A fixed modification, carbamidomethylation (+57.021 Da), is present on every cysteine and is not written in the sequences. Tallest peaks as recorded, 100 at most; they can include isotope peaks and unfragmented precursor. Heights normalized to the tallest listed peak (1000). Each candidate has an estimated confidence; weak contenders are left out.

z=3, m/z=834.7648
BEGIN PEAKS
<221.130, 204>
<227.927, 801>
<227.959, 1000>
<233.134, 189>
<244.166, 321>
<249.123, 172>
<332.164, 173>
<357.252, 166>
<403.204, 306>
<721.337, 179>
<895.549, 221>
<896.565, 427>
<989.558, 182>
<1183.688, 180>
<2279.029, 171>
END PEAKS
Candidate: M[Oxidation]LAAPINPSDINM[Oxidation]IQGNYGILPK [weak, 50%] or M[Oxidation]LAAPINPSDINM[Oxidation]IQGNYGLLPK [very weak, 5%] or anything else [weak, 45%]
Neutral mass: 2501.273 Da
Identified fragments (best match): 244.166 y2, 403.204 b4, 233.134 a2, 989.558 y9, 332.164 b3, 357.252 y3

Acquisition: Organisms in this study: Mus musculus and Heterocephalus glaber. Conditions of this sample: extract: in-gel tryptic digest. The protease here was trypsin. Instrument and fragmentation method: Orbitrap Exploris 480, HCD.